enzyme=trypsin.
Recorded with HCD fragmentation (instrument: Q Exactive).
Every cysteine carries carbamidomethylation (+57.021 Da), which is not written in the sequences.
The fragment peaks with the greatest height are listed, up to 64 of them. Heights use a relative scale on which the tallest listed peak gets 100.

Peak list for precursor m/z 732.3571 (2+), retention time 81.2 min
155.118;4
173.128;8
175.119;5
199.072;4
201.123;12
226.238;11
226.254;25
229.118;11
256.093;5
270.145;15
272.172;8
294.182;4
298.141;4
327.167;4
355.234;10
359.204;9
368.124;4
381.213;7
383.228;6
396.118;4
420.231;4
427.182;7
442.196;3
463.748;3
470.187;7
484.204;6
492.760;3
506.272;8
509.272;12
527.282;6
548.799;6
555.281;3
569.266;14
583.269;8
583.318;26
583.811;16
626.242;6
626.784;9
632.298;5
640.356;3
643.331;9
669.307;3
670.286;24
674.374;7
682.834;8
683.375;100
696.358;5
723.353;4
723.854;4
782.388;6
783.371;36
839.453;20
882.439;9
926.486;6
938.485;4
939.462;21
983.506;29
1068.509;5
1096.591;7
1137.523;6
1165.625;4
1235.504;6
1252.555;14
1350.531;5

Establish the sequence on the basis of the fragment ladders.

For precursor m/z 732.3571 and charge 2+: neutral mass 1462.700 Da.

y series | from C-terminus | start H2O + H+ (19.018):
y1 175.119: +156.101 = R
y2 272.172: +97.053 = P
y3 359.204: +87.032 = S
y4 506.272: +147.068 = F
y5 643.331: +137.059 = H
y7 839.453: +196.122 = a mass that would fit P + V
y8 926.486: +87.033 = S
y9 983.506: +57.020 = G
y10 1096.591: +113.085 = L/I
Intact peptide (MH+) less the final y ion: 367.12 = residues left unassigned

Series: b; read from: N-terminus; start: a proton (1.007):
b2 201.123: +200.116 = a mass that would fit L/I + S, or T + V
b3 368.124: +167.001 = S(+79.97)

That gives [gap 200.116]S[+79.9663]LGS[gap 196.122]HFSPR; these steps do not settle the rest. Leu and Ile weigh the same, so both are written L.

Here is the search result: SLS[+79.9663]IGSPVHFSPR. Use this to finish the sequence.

SL accounts for the 200.116 gap (calc. 200.116).
PV accounts for the 196.122 gap (calc. 196.121).
Total: 1462.697 Da calculated, 1462.700 Da from the precursor.

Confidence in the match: confident
Assigned peaks:
| m/z | ion |
|---|---|
| 175.119 | y1 |
| 272.172 | y2 |
| 359.204 | y3 |
| 506.272 | y4 |
| 643.331 | y5 |
| 839.453 | y7 |
| 420.231 | y7(2+) |
| 926.486 | y8 |
| 463.748 | y8(2+) |
| 983.506 | y9 |
| 1096.591 | y10 |
| 548.799 | y10(2+) |
| 632.298 | y11(2+) |
| 201.123 | b2 |
| 368.124 | b3 |
| 270.145 | b3-H3PO4 |
| 383.228 | b4-H3PO4 |
| 527.282 | b6-H3PO4 |
| 173.128 | a2 |
| 683.375 | p-H3PO4(2+) |
| 723.353 | p-H2O(2+) |
| 723.854 | p-H2O(2+) isotope |